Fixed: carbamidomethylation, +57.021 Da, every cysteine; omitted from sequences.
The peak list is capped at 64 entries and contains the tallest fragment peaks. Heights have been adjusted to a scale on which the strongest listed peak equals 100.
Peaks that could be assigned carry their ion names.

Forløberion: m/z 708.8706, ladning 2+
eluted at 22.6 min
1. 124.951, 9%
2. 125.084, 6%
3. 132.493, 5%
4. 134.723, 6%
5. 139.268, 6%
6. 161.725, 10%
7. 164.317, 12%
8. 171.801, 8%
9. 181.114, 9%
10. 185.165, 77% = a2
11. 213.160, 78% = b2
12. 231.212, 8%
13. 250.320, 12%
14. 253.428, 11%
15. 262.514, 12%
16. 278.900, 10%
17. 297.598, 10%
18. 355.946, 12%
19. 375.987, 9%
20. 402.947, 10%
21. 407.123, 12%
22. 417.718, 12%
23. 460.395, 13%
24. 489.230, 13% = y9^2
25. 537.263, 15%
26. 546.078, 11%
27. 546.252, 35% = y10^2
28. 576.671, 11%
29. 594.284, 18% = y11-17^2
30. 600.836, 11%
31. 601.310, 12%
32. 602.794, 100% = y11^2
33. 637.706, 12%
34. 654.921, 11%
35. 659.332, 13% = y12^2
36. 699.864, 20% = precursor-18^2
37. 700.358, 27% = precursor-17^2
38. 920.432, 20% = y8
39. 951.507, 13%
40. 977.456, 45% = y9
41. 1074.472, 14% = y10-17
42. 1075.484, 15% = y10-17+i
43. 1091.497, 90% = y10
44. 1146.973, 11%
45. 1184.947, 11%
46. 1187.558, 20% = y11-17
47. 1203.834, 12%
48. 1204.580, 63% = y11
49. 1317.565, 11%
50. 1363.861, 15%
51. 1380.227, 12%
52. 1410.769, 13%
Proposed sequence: VIINGTDEDKNAK
ID confidence: fairly high, 90%
Modified residues: none | Mass error: +0.7 ppm | Cleavages seen: 5 of 12 | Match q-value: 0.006 | Organism: Dehalococcoides mccartyi | Observed mass: 1415.727 Da

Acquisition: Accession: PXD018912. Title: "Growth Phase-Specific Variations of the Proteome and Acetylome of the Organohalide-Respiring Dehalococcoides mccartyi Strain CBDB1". Sample species: Dehalococcoides mccartyi CBDB1. Sample conditions: strain: CBDB1; material: cells; medium: carbonate-buffered synthetic medium with acetate, hydrogen and 1,2,3-trichlorobenzene. The proteins were cleaved with trypsin.